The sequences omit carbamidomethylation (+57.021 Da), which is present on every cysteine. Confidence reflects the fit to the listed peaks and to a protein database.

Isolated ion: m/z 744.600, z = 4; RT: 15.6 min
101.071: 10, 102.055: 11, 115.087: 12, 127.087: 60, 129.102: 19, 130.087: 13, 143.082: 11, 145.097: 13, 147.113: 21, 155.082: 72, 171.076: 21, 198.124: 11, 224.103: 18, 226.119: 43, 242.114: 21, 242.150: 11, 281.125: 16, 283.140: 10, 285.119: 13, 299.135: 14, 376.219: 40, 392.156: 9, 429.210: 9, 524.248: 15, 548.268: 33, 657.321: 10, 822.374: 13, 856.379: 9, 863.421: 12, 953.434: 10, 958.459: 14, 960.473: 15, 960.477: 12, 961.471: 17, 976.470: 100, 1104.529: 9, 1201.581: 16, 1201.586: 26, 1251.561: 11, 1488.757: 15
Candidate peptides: no peptide assigned
Measured neutral mass: 2974.371 Da

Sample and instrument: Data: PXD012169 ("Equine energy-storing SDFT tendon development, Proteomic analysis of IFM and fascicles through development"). Species of origin: Equus caballus. Digestion: trypsin. These spectra were measured on Q Exactive.